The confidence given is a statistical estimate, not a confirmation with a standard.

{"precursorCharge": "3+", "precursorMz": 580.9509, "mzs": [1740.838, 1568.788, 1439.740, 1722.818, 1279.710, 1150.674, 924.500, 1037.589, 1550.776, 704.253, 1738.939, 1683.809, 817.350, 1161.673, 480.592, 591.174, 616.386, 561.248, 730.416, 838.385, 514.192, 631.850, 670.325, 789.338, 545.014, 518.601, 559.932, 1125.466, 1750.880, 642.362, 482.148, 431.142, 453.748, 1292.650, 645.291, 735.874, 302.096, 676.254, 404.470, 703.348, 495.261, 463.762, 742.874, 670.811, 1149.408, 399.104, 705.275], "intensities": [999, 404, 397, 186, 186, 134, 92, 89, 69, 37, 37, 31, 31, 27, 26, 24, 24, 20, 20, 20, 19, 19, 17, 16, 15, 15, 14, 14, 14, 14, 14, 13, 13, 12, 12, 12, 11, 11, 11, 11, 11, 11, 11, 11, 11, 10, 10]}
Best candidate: GDEC[Carbamidomethyl]ELLGHNK[hydroxyisobutyryl]NIR
Probability: 85%
Runners-up: anything else (prob. 15%)
Mods: carbamidomethylation on C4 and hydroxyisobutyrylation on K11
Formula: C71H117N23O26S
Error: +2.7 ppm
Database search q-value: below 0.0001
What each peak is:
b3: 302.096
b5: 591.174
y4: 616.386
y10-NH3(2+): 631.850
b6: 704.253
y5: 730.416
b7: 817.350
y7: 924.500
y8: 1037.589
b10: 1125.466
y9: 1150.674
y10: 1279.710
y11: 1439.740
y12-H2O: 1550.776
y12: 1568.788
y13: 1683.809
precursor: 1740.838

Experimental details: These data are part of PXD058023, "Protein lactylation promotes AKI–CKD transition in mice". Sample origin: Mus musculus. Experimental condition: material: kidney. Protein digestion was performed with trypsin. The peptides were measured on timsTOF Pro. Fragment m/z values are singly charged equivalents where a charge could be assigned, and as recorded otherwise.